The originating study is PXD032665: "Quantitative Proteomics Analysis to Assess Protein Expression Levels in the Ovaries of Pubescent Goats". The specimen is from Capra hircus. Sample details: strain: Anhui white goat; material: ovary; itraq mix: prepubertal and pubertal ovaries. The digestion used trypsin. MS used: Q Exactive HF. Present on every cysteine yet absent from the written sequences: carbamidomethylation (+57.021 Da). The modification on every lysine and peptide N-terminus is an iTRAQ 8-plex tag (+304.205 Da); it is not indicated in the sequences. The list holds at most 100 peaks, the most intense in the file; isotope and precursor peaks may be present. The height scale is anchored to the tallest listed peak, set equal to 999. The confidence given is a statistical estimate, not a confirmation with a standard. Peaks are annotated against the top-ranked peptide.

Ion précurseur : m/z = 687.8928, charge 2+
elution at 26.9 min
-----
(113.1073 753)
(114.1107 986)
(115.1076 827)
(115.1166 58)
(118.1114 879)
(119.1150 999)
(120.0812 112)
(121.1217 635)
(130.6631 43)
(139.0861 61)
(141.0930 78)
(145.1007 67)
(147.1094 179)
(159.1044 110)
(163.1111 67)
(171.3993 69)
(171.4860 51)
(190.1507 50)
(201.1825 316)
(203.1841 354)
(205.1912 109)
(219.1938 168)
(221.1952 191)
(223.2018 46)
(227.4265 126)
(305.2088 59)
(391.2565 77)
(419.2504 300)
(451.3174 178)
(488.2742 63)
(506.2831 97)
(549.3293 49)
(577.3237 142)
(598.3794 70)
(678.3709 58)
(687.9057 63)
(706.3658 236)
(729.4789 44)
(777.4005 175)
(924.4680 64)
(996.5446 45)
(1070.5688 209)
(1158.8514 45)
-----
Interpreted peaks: 451.3174 (y1), 598.3794 (y2), 419.2504 (b1), 506.2831 (b2), 577.3237 (b3), 706.3658 (b4), 777.4005 (b5), 924.4680 (b6), 488.2742 (b2-H2O), 391.2565 (a1), 549.3293 (a3), 678.3709 (a4), 305.2088 (tag ion), 113.1073 (tag reporter), 114.1107 (tag reporter), 115.1076 (tag reporter), 115.1166 (tag reporter), 118.1114 (tag reporter), 119.1150 (tag reporter), 121.1217 (tag reporter)
Peptide candidates:
- NSAEAFK	99%
Mods: only the fixed ones; Backbone bonds with an ion: 6 of 6; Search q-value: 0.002; Order taken from the database: none